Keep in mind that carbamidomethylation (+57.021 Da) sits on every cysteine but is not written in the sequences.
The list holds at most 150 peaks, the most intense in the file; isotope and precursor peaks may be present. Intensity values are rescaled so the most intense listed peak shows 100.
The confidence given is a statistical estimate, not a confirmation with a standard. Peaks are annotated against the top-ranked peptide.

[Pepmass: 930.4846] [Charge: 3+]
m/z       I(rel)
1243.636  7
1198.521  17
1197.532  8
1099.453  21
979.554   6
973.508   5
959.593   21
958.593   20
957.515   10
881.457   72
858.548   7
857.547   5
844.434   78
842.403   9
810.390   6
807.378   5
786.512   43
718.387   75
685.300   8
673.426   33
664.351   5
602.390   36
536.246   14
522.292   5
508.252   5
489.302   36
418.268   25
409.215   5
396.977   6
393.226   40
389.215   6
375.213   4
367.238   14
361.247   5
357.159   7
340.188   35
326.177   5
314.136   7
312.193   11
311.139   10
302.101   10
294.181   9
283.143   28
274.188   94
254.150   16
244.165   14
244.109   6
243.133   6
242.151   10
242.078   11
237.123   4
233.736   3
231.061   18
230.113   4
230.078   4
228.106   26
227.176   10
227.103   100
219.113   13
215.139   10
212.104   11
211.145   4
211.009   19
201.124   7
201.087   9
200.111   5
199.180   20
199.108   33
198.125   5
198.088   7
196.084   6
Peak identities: y2 at 274.188, y3 at 389.215, y5 2+ at 294.181, y7 at 844.434, y8 at 957.515, y12 at 1243.636, b2 at 227.176, b4-H2O at 367.238, a2 at 199.180, internal-GTA-H2O at 212.104, internal-GTA at 230.113, internal-PCV at 357.159
Best hit: LLGTIYTAAEEIEAAGGTALPCVVDVR
Est. probability: 90%
PTMs: only the fixed ones; Chemical formula: C122H201N31O41S; Calculated monoisotopic mass: 2788.4317 Da; Error: +0.1 ppm; Explained intensity: 21%; Bonds covered: 7 of 26; Neutral mass: 2788.432 Da; Order not shown by the fragments: G3-A15, G16-A19, P21-C22, V26-R27

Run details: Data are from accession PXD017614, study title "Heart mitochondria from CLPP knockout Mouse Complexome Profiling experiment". In terms of species, the sample is from Mus musculus. The sample: material: heart mitochondria; extract: digitonin, BN-PAGE gel slices. The digestion used trypsin. Instrument for these spectra: Q Exactive. The peak lists were processed by MaxQuant, which moves fragments of known charge to their 1+ m/z.